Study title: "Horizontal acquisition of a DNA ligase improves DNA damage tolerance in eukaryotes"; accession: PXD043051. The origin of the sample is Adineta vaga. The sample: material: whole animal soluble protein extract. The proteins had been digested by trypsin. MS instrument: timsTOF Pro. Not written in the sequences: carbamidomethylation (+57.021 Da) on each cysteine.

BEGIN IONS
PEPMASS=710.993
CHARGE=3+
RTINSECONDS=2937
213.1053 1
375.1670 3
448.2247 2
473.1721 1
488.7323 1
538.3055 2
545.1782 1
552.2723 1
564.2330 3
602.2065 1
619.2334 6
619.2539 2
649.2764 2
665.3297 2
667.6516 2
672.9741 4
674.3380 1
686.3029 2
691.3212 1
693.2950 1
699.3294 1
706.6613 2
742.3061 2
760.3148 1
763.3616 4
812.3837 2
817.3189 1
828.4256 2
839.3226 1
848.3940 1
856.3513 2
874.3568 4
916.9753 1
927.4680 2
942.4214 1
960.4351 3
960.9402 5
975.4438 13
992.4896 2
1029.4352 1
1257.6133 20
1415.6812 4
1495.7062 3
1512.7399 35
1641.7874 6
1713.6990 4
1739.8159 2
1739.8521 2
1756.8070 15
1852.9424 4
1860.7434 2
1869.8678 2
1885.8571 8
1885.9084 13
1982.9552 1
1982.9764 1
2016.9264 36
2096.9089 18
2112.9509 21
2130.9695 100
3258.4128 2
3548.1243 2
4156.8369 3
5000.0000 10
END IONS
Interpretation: NPYDEPSAPGKPEVSDWDK
Confidence in the match: high, 99%
PTMs: none
Intensity explained: 65%
Backbone bonds with an ion: 10 of 18
Observed mass: 2129.957 Da
Order not shown by the fragments: S7-A8, P9-G10, P12-D16, W17-K19
Fragment ions: 2130.9695 -> precursor, 2016.9264 -> y18, 1512.7399 -> y14, 1257.6133 -> y11, 1756.8070 -> y16, 975.4438 -> y8, 1641.7874 -> y15, 619.2334 -> b5, 960.9402 -> y17^2 iso1, 1415.6812 -> y13, 672.9741 -> y18^3, 874.3568 -> b8, 960.4351 -> y17^2, 375.1670 -> b3, 1495.7062 -> y14-NH3, 448.2247 -> y3, 812.3837 -> y15-H2O^2, 856.3513 -> b8-H2O, 602.2065 -> b5-NH3, 473.1721 -> b4-NH3, 552.2723 -> y9^2